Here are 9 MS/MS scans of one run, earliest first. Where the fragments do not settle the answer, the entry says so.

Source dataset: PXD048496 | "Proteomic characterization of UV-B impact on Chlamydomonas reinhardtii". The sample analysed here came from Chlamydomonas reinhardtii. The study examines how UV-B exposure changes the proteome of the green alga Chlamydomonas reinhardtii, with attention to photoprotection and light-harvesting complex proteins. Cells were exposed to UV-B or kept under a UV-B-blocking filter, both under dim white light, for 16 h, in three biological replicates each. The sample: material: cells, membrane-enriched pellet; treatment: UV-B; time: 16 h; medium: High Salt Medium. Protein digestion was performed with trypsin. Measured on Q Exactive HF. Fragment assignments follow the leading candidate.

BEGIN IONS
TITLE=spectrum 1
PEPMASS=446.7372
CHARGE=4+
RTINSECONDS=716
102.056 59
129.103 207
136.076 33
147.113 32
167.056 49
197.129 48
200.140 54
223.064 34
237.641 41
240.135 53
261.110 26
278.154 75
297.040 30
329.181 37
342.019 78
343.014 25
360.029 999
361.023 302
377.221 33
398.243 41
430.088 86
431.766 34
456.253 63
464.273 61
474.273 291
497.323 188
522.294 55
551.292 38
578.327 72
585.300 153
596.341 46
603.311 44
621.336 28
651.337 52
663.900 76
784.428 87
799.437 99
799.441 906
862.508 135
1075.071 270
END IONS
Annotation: y4 (474.27); y1-H2O (129.10); y5-H2O (585.30); y7 (799.44); y2 (278.15); y8++ (464.27); immonium E (102.06); b2 (200.14); y5 (603.31); y4++ (237.64); b3 (329.18); y3 (377.22); y1 (147.11)
ID: AKEAGEEAAKPVEPVMK, probability 0.99
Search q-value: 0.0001
Species: Chlamydomonas reinhardtii
Order not shown by the fragments: A1-K2, A4-A9, P11-V12

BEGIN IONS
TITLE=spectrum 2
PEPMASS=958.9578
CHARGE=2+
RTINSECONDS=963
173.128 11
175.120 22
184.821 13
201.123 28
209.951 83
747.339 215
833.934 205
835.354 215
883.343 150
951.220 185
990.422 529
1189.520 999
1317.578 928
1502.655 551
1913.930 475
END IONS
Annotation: y14 (1189.52); y16 (1317.58); y19 (1502.66); y11 (990.42); y8 (747.34); b2 (201.12); y1 (175.12); a2 (173.13)
ID: SLLTGGAGAGAAGADSQGGEGGR, probability 0.90
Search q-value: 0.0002
Species: Chlamydomonas reinhardtii
Order not shown by the fragments: S1-L2, L3-T4, G5-A7, G8-A9, G10-A12, G13-D15, S16-G22

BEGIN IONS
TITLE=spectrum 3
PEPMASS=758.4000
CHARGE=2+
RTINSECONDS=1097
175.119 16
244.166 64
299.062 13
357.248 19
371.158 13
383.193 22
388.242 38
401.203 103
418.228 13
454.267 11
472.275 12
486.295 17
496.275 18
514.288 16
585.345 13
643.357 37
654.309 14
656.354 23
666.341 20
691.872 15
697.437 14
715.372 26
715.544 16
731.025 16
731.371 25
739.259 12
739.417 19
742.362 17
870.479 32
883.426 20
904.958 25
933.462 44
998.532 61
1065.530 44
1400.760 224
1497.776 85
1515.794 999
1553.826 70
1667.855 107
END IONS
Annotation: precursor (1515.79); y13 (1400.76); y9-NH3 (998.53); y3 (388.24); y8-NH3 (870.48); y6-NH3 (656.35); b7 (742.36); y1 (175.12); y13-H2O++ (691.87)
ID: DGSQLQLTAVDGRR, probability 0.90
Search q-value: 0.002
Species: Chlamydomonas reinhardtii
Order not shown by the fragments: G2-L7, T8-D11, G12-R13

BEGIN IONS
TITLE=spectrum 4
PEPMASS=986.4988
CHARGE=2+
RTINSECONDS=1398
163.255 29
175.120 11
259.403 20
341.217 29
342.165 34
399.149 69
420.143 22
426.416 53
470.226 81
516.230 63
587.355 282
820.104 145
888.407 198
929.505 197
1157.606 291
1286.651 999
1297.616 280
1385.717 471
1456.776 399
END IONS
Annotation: y13 (1286.65); y14 (1385.72); y15 (1456.78); y12 (1157.61); y6 (587.36); y10 (929.51); b4-H2O (399.15); b5 (516.23)
ID: ADETVAVEEVAAAEPASGKK, probability 0.90
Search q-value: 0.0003
Species: Chlamydomonas reinhardtii
Order not shown by the fragments: A1-V5, E9-V10, A11-E14, P15-K20

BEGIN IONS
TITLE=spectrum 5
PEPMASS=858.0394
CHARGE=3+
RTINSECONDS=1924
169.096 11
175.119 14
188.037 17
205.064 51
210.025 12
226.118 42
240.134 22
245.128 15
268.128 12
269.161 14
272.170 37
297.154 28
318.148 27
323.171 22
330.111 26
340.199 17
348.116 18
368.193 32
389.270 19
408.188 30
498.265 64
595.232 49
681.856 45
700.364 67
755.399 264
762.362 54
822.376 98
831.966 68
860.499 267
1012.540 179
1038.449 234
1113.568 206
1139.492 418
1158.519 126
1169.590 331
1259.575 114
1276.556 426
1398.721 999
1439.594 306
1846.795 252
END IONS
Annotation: y11 (1276.56); y10 (1139.49); y15 (1846.80); y9 (1038.45); y7 (822.38); b3 (226.12); b5 (368.19); int(PFY) (408.19); b4 (297.15); int(PAA) (240.13); a5 (340.20); a4 (269.16); y1 (175.12)
ID: AGPAAADGDPFYYHTTDMSTEQAR, probability 0.90
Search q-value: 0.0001
Species: Chlamydomonas reinhardtii
Order not shown by the fragments: A1-P3, A6-D9, P10-Y13, T16-D17, M18-A23
Apparently also in the isolation window: GM[+15.9949]LPSTTSAVGSLPEPR/2 at m/z 858.43, with b2 (205.06); y2 (272.17); b3 (318.15); y4 (498.27); y7 (755.40); y10 (1012.54); y14 (1398.72)

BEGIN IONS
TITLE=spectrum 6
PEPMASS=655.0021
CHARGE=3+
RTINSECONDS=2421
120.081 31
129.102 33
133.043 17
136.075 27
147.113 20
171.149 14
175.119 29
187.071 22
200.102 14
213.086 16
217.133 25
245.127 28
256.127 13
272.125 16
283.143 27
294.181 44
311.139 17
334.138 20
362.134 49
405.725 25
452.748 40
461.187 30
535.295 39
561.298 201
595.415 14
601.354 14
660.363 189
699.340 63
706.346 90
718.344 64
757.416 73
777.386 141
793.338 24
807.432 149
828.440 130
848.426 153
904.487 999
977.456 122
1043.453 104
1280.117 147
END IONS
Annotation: y8 (904.49); y5 (561.30); y6 (660.36); y7 (807.43); b8 (828.44); b7 (757.42); y8++ (452.75); immonium F (120.08); y1 (175.12); int(PF) (245.13); b8-H2O++ (405.73); int(PF-CO) (217.13); int(DA) (187.07); immonium C(cam) (133.04); int(AEA) (272.13)
ID: VTKLDAEAAC[+57.0215]PFVGESLR, probability 0.90
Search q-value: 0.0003
Species: Chlamydomonas reinhardtii
Order not shown by the fragments: V1-E7, A9-C10, G14-L17

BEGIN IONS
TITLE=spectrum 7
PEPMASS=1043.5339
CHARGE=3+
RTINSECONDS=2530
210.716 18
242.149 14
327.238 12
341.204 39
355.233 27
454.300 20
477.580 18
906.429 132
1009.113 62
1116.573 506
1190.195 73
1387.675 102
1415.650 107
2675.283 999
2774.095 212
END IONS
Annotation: y30 (2675.28); y10 (1116.57); y8 (906.43); y31++ (1387.68); b4 (355.23); b5 (454.30); b3 (242.15); a4 (327.24)
ID: LAGLVPERPQPGGGGAAGGAGGGGAPLPYEEAAAR, probability 0.60; another sequence or form, probability 0.40

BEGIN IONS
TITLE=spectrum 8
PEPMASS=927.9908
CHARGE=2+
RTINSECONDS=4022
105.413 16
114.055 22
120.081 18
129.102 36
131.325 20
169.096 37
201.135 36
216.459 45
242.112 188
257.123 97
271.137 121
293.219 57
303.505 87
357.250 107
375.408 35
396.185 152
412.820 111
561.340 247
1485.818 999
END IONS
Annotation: y13 (1485.82); y5 (561.34); b2 (242.11); y3 (357.25); int(QQ) (257.12); y1-H2O (129.10); b1 (114.06); immonium F (120.08)
ID: [+42.0106]-AQQPVTVHDLYGFPIK, probability 0.90
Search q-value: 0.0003
Species: Chlamydomonas reinhardtii
Order not shown by the fragments: P4-Y11, G12-F13, P14-K16

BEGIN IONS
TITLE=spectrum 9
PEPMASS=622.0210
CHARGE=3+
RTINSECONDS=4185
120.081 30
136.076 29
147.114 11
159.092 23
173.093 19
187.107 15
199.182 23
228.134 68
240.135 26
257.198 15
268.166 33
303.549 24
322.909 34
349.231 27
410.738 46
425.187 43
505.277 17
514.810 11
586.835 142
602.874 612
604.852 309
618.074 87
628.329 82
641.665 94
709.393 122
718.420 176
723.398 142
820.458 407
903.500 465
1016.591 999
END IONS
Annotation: y8 (820.46); y7 (723.40); b7-H2O (628.33); y8++ (410.74); immonium F (120.08); b2 (173.09); y1 (147.11)
ID: ATSTSVVVVSLPAASTFVK, probability 0.60; another sequence or form, probability 0.40